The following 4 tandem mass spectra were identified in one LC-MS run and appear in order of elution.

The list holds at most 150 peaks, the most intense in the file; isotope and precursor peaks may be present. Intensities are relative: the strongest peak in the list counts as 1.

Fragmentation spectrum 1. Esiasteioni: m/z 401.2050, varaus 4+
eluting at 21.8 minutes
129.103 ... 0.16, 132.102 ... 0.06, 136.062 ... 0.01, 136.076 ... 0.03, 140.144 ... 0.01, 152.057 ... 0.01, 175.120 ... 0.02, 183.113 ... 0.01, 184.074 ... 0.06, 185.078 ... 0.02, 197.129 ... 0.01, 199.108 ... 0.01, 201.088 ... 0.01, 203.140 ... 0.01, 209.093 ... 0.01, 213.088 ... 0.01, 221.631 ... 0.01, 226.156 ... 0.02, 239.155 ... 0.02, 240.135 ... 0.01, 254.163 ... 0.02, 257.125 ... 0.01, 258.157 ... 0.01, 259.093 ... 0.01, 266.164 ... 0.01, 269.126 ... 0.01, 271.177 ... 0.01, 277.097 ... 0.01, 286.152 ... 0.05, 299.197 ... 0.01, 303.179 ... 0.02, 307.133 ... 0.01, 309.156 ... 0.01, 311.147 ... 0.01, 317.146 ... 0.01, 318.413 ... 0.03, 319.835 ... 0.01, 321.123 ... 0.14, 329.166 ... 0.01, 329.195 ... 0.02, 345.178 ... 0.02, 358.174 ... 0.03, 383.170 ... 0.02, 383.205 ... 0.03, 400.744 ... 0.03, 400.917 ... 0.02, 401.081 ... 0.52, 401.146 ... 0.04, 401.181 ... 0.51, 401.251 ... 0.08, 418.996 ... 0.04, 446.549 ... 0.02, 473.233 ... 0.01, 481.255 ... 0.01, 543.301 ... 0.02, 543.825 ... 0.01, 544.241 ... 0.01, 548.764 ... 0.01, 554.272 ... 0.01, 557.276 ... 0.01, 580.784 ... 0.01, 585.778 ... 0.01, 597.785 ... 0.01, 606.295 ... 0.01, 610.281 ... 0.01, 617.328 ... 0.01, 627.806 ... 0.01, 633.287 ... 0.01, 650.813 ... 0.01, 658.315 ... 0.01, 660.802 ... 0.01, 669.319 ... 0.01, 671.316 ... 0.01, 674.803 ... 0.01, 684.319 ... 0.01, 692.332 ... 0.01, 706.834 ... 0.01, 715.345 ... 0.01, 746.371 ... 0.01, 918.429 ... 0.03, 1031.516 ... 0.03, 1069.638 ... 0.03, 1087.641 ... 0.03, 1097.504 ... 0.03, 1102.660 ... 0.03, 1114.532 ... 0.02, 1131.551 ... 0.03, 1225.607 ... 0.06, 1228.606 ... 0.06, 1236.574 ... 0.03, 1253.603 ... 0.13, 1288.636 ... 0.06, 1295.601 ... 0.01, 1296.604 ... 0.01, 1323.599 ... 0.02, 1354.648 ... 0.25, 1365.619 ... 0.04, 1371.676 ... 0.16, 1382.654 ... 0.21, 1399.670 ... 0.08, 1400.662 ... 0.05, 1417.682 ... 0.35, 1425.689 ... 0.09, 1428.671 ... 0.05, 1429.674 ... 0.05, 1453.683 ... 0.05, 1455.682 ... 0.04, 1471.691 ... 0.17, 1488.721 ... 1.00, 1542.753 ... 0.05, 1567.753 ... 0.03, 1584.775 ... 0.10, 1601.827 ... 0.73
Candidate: REREEREEREAL, 99%
Modifications: none; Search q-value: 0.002; Taxon: Homo sapiens; Stretches of unproven order: R1-E2, E5-R6, R9-E10
Peak labels:
  132.102 y1
  203.140 y2
  221.631 b3^2
  258.157 a2
  269.126 b2-NH3
  286.152 b2
  329.166 b7^3
  548.764 b8-H2O^2
  554.272 b4-NH3
  580.784 y9^2
  617.328 y5
  746.371 y6
  1031.516 y8
  1097.504 b8-NH3
  1114.532 b8
  1253.603 b9-NH3
  1371.676 a10
  1382.654 b10-NH3
  1399.670 b10
  1400.662 b10 iso1
  1428.671 y11-NH3
  1429.674 y11-NH3 iso1
  1453.683 b11-NH3

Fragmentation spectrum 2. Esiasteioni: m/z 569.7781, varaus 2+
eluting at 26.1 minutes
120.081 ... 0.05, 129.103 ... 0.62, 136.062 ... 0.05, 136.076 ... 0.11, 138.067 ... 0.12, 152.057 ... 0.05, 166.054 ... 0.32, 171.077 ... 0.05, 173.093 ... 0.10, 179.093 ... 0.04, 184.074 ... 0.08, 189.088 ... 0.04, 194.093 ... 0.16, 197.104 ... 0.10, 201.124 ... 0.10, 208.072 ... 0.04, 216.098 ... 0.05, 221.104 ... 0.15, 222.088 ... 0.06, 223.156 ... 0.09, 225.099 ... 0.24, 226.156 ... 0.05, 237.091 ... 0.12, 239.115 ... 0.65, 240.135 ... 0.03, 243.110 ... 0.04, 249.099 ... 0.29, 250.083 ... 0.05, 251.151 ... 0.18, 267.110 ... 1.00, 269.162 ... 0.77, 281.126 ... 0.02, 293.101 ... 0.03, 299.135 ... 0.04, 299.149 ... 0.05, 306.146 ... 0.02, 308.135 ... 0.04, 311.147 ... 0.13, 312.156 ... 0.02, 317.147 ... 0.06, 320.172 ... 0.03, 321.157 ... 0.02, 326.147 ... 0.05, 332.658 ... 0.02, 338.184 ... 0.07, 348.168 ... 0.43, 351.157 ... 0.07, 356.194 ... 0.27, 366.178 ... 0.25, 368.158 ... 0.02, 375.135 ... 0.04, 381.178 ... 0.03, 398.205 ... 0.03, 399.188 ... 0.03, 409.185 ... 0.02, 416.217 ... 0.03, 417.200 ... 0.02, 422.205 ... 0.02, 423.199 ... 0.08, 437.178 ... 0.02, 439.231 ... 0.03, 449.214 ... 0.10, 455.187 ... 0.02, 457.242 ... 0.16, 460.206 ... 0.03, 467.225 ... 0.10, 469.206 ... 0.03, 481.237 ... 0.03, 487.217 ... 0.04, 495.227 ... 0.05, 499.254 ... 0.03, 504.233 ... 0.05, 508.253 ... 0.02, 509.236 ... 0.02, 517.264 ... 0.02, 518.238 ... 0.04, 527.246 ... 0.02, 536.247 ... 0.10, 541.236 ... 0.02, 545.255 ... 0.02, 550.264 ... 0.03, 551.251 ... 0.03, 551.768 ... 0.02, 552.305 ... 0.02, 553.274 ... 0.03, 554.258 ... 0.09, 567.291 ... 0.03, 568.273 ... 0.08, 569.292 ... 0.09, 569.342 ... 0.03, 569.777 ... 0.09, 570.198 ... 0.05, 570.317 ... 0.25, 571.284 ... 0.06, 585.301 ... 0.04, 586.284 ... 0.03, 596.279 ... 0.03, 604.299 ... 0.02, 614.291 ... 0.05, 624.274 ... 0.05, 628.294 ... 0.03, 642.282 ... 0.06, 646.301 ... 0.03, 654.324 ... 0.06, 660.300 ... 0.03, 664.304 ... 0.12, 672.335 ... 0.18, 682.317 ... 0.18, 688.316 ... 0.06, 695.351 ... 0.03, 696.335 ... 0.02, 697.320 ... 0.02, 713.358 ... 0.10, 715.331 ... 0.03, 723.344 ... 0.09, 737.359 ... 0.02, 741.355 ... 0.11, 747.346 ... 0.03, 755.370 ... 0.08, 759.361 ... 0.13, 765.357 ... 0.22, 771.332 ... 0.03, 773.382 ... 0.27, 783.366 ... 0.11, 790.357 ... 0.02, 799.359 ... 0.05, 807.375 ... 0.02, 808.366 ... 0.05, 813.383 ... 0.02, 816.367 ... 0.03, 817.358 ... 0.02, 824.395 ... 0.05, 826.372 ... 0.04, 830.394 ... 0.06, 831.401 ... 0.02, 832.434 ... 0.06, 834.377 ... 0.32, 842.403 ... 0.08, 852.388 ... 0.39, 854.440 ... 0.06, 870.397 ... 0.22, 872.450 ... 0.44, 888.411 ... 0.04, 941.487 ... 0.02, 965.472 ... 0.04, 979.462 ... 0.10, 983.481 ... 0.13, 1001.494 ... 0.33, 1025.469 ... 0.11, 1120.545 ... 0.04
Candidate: HEVTSQTSHL, 99%
Modifications: none; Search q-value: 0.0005; Taxon: Homo sapiens; Stretches of unproven order: none
Peak labels:
  171.077 internal TS-H2O
  189.088 internal TS
  197.104 internal SH-CO
  201.124 internal VT
  216.098 internal SQ
  225.099 internal SH
  239.115 a2
  249.099 b2-H2O
  251.151 y2-H2O
  267.110 b2
  269.162 y2
  299.135 internal TSQ-H2O
  308.135 internal TSH-H2O
  317.147 internal TSQ
  326.147 internal TSH
  332.658 b6-H2O^2
  338.184 a3
  348.168 b3-H2O
  356.194 y3
  366.178 b3
  416.217 internal VTSQ
  417.200 internal EVTS
  439.231 y4-H2O
  449.214 b4-H2O
  457.242 y4
  467.225 b4
  495.227 b9-H2O^2
  504.233 b9^2
  536.247 b5-H2O
  554.258 b5
  567.291 y5-H2O
  569.777 precursor^2
  585.301 y5
  654.324 y6-H2O
  664.304 b6-H2O
  672.335 y6
  682.317 b6
  755.370 y7-H2O
  765.357 b7-H2O
  773.382 y7
  783.366 b7
  842.403 a8
  852.388 b8-H2O
  854.440 y8-H2O
  870.397 b8
  872.450 y8
  983.481 y9-H2O
  1001.494 y9

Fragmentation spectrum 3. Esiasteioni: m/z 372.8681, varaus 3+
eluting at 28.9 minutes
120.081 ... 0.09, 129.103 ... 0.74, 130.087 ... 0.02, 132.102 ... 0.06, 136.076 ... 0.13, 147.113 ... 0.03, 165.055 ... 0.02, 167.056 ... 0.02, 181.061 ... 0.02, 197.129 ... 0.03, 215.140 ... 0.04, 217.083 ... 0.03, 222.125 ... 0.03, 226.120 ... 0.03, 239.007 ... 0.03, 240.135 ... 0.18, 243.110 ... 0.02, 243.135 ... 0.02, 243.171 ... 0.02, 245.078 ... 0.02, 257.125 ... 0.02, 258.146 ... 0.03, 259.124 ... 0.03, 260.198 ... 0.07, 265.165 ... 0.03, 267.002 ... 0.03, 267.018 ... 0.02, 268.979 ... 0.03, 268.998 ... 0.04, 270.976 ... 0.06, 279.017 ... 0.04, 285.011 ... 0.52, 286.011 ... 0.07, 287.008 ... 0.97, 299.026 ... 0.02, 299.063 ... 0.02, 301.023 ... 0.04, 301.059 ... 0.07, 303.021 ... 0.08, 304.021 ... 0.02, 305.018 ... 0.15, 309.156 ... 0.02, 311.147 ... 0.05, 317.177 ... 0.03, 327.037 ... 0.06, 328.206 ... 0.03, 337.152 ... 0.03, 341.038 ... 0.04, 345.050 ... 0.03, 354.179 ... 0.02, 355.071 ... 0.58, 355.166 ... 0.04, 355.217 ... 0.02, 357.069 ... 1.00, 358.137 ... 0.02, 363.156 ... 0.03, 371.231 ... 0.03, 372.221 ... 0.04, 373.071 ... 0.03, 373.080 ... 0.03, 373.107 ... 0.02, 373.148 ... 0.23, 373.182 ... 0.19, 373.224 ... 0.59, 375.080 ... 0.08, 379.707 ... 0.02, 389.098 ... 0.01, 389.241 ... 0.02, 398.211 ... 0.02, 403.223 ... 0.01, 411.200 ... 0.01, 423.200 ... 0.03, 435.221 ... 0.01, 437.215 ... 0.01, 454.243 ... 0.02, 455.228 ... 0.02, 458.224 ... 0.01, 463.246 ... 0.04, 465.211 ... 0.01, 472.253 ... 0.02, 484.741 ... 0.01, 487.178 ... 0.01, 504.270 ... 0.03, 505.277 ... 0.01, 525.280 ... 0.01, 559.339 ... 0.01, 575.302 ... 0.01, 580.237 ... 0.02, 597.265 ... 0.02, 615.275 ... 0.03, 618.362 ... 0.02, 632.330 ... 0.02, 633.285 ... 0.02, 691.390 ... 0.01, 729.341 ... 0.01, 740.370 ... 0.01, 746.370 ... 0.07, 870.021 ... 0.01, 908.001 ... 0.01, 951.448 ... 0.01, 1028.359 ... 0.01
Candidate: LEKNGADEKL, 90%
Modifications: none; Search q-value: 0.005; Taxon: Homo sapiens; Stretches of unproven order: L1-E2
Peak labels:
  132.102 y1
  215.140 a2
  243.135 b2
  243.171 y2-NH3
  260.198 y2
  371.231 b3
  389.241 y3
  484.741 b9-NH3^2
  504.270 y4
  505.277 y4 iso1
  575.302 y5
  632.330 y6
  729.341 y7-NH3
  746.370 y7

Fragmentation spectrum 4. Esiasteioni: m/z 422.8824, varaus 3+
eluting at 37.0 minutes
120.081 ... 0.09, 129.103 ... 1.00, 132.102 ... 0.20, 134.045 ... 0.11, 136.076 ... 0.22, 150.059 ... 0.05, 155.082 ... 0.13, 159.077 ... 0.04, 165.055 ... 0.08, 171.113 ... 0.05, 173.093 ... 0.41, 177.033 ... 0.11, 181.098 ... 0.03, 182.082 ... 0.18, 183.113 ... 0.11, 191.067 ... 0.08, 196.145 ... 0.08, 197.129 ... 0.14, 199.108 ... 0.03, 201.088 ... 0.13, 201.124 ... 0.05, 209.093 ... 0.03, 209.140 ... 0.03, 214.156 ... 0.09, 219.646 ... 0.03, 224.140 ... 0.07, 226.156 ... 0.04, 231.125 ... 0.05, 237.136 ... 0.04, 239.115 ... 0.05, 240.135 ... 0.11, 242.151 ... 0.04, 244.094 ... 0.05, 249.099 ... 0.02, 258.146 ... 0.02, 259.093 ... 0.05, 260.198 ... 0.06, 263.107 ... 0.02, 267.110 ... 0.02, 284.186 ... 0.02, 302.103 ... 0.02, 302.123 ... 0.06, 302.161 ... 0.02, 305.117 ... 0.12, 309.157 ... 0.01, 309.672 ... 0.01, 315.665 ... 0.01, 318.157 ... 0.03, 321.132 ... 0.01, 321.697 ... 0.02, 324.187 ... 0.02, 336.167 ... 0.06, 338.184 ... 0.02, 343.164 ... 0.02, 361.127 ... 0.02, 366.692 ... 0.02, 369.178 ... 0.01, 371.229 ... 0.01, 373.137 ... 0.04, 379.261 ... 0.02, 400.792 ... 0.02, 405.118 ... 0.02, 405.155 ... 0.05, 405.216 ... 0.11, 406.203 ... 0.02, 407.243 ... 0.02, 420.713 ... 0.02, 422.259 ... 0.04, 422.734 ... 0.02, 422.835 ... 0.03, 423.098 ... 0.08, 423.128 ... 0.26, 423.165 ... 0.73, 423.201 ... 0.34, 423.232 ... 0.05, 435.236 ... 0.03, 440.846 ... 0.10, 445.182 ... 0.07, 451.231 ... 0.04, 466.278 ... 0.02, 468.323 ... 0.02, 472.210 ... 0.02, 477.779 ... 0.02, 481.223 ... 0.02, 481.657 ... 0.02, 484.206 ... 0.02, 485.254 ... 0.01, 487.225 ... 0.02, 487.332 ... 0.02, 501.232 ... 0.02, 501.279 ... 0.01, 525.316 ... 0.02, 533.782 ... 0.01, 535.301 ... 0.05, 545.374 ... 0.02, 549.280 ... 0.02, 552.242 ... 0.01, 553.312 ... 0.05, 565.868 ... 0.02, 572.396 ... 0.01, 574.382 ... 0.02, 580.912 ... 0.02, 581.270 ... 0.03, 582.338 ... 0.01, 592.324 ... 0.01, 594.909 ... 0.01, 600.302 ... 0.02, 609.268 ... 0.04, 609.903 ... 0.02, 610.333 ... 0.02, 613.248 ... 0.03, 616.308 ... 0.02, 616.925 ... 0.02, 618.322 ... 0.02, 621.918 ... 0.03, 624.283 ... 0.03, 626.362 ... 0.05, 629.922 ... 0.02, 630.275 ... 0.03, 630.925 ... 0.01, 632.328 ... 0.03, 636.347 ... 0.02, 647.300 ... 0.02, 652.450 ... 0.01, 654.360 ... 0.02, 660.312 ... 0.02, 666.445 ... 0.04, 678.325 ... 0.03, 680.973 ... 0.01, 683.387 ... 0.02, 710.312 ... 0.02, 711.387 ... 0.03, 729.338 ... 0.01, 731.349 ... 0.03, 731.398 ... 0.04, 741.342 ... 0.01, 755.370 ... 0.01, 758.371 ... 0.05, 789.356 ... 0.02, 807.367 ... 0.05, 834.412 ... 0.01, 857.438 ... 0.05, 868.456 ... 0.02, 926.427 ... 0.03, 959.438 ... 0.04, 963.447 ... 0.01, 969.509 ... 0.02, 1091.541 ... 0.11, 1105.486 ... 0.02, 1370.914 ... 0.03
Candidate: AEPTHVNEEKL, 99%
Modifications: none; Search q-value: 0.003; Taxon: Homo sapiens; Stretches of unproven order: A1-E2, N7-E9
Peak labels:
  132.102 y1
  173.093 a2
  201.088 b2
  260.198 y2
  309.157 b6-H2O^2
  371.229 y3-H2O
  485.254 y8^2
  533.782 y9^2
  632.328 y5
  731.349 b7-H2O
  731.398 y6
  868.456 y7
  969.509 y8

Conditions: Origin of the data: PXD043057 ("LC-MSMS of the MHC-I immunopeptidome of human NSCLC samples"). Source organism: Homo sapiens. The sample: material: lung tumor tissue; clinical group: non-small cell lung carcinoma; extract: MHC class I immunoprecipitation (W6/32), eluted peptides. Sample preparation did not include digestion with a protease. Spectra were acquired on orbitrap.